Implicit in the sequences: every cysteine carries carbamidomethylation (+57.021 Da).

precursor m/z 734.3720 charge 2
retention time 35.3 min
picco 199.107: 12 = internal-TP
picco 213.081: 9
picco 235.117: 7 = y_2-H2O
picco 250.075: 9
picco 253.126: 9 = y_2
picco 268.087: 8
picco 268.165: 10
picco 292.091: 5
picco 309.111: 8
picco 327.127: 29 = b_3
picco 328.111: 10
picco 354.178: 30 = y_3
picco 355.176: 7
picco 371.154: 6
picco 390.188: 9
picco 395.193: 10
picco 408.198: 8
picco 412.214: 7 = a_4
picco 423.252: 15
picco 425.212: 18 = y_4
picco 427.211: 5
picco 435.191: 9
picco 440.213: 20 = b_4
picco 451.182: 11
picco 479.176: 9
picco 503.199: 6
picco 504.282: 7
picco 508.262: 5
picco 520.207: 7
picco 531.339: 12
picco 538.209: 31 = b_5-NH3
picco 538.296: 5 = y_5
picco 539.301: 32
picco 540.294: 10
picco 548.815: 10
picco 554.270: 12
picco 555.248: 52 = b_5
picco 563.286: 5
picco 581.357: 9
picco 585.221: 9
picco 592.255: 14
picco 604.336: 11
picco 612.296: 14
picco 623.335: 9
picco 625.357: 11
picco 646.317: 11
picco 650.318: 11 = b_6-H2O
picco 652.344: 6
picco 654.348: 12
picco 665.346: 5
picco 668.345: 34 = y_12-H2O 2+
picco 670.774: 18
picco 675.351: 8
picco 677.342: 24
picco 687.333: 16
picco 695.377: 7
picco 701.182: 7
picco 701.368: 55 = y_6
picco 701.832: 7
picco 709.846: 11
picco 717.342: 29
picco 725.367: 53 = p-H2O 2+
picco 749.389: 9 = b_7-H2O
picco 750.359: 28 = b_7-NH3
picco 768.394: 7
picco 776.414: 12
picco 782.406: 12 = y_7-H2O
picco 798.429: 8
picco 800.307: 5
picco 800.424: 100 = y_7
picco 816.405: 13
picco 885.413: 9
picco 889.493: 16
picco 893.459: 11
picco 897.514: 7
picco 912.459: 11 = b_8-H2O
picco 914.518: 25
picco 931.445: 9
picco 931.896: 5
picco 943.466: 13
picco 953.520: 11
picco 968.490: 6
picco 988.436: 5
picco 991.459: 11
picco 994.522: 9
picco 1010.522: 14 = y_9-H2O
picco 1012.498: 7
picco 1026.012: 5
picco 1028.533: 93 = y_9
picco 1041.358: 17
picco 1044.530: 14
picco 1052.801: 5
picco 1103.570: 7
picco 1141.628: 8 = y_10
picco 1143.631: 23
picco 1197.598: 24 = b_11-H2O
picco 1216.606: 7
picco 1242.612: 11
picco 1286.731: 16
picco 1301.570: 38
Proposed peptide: NPDIDIVYIATPH (confident, 99%)
Modifications: none | Chemical formula: C67H102N16O21 | Calculated monoisotopic mass: 1466.7405 Da | Mass error: -7.6 ppm | Protein match: D-xylose 1-dehydrogenase (NADP(+), D-xylono-1,5-lactone-forming) (PDIGIT_LOCUS15147, A0A9W4XX53) | Location: 140-152 | Stretches of unproven order: N1-D3, P12-H13

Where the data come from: This sample is of Periconia digitata origin. For digestion, trypsin was used. The instrument was timsTOF Pro.